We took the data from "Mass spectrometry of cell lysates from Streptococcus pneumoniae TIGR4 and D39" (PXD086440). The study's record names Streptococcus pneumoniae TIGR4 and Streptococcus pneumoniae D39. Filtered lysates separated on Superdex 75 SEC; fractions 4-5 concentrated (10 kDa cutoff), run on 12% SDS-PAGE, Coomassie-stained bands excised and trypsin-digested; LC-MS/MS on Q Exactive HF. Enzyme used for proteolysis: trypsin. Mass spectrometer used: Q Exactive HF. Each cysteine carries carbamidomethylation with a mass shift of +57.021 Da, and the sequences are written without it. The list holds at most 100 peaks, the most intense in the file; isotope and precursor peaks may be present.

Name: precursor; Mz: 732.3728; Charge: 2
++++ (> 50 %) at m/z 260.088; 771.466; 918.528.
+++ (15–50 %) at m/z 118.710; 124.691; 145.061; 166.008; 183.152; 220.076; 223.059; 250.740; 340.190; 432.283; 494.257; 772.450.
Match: SGDASQFPIETALK - 90%
Elemental formula: C64H102N16O23
Theoretical neutral mass: 1462.7304 Da
Explained intensity: 62%
Bond coverage: 5 of 13
From protein: Atz/Trz family protein (SPD_1190, A0A0H2ZLS2)
Position in protein: 328-341
Observed mass: 1462.731 Da
Marked peaks: 432.283 [y4], 771.466 [y7], 918.528 [y8], 145.061 [b2], 260.088 [b3], 340.190 [internal-PIE]